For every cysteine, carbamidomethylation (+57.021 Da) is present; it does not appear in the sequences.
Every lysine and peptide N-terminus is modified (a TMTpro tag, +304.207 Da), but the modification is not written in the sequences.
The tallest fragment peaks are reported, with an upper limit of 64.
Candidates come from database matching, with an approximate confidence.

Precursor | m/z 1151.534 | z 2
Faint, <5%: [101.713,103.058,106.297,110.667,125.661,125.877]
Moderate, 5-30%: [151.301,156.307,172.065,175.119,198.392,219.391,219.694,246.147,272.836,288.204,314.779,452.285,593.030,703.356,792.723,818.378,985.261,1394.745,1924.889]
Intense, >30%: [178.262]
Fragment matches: y_1 at 175.119, y_2 at 288.204, y_5 at 703.356, y_6 at 818.378, b_1 at 452.285
ID: FQGEWGTVCDDNWDLR
Posterior probability: 90%
Calculated mass: 2301.0445 Da | Explained intensity: 22% | Backbone bonds with an ion: 5 of 15 | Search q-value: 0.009 | Source protein: Scavenger receptor cysteine-rich type 1 protein M130 (Cd163, Q2VLH6) | Taxon: Mus musculus | Residues the ladder does not order: Q2-D10, N12-D14

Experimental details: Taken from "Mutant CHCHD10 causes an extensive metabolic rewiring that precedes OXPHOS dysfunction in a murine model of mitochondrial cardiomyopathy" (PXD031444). The sample was obtained from Mus musculus. Recorded for this sample: material: heart. Proteins were subjected to digestion with trypsin. How were the spectra acquired? On Orbitrap Fusion Lumos, using HCD.